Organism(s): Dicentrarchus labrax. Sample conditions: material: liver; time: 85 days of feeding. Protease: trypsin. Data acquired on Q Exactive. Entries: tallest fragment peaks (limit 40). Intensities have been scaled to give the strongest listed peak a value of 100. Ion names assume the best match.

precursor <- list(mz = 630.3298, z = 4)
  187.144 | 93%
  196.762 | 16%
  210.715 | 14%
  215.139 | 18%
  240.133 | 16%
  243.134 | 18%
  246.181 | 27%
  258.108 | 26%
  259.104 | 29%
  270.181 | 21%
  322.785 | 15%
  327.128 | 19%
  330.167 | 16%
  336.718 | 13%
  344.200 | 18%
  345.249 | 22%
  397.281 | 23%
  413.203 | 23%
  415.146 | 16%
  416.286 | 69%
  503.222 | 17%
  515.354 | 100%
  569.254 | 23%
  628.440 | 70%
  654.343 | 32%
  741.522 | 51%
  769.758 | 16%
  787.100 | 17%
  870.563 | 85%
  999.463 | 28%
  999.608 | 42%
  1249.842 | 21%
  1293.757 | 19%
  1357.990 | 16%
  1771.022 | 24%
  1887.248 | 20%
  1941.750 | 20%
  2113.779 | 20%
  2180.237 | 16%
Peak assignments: 187.14 = a2, 215.14 = b2, 243.13 = int. IE, 246.18 = y2, 258.11 = int. QE, 259.10 = int. SGN, 270.18 = int. VAV, 330.17 = int. ESI, 345.25 = y3, 397.28 = int. LLVA, 416.29 = y4, 515.35 = y5, 628.44 = y6, 654.34 = b6-H2O, 741.52 = y7, 870.56 = y8, 999.46 = b9-H2O, 999.61 = y9
Top hit: TLQESIESEMSGNLEELLVAVVK (probable)
Chemical formula: C108H184N26O40S; Calculated mass: 2517.2884 Da; Intensity explained: 67%; Bonds covered: 9 of 22; Protein: Annexin (anxa3b, A0A8C4DGW2); Order not fixed by the main ion series: T1-L2, Q3-L14, V22-K23